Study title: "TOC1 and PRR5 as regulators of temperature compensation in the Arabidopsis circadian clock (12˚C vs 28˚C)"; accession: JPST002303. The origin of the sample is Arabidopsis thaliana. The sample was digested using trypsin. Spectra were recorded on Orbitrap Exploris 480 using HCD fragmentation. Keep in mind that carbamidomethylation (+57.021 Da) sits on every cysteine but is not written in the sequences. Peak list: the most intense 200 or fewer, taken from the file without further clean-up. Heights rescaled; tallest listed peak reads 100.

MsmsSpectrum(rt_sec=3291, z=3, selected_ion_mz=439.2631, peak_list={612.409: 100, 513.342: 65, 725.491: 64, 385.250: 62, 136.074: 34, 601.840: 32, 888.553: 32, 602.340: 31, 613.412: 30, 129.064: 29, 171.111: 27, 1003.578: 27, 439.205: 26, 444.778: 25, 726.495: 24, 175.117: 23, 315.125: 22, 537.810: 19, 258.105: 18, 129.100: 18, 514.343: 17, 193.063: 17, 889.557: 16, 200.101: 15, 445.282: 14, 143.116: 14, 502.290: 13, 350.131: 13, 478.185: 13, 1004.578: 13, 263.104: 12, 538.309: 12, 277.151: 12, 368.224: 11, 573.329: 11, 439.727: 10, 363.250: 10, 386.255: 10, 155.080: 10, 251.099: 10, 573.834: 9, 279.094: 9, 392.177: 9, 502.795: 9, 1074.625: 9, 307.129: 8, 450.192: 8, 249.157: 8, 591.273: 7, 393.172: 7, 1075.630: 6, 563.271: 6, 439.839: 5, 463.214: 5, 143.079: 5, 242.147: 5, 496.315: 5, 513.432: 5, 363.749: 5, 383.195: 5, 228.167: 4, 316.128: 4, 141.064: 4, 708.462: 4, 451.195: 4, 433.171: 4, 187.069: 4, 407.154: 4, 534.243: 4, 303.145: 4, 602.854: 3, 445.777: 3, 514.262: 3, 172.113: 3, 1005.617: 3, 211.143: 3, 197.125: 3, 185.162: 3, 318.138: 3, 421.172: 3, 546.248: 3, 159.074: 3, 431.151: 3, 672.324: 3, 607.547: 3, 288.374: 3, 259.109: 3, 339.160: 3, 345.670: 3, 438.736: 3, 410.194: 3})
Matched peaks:
internal GA 129.064
immonium Y 136.074
internal AA 143.079
a2 143.116
internal AD-CO 159.074
b2 171.111
b2 iso1 172.113
y1 175.117
internal AD 187.069
internal GAA 200.101
internal PL 211.143
internal VK 228.167
b3 242.147
internal YL-CO 249.157
internal DY-CO 251.099
internal AAD 258.105
internal AAD iso1 259.109
internal YL 277.151
internal DY 279.094
internal GAAD 315.125
internal GAAD iso1 316.128
internal ADY 350.131
y6^2 363.250
y6^2 iso1 363.749
y3-NH3 368.224
y3 385.250
y3 iso1 386.255
internal DYL 392.177
b5-H2O 410.194
y7^2 444.778
y7^2 iso1 445.282
internal ADYL 463.214
y4-NH3 496.315
y8^2 502.290
y8^2 iso1 502.795
y4 513.342
y4 iso1 514.343
y9^2 537.810
y9^2 iso1 538.309
a6 563.271
y10^2 573.329
y10^2 iso1 573.834
b6 591.273
y11^2 601.840
y11^2 iso1 602.340
y5 612.409
y5 iso1 613.412
y6-NH3 708.462
y6 725.491
y6 iso1 726.495
y7 888.553
y7 iso1 889.557
y8 1003.578
y8 iso1 1004.578
y9 1074.625
y9 iso1 1075.630
Peptide candidates:
- LGAADYLVKPLR, probability 99%
Modified residues: none
Chemical formula: C61H102N16O16
Monoisotopic mass: 1314.7660 Da
Intensity explained: 82%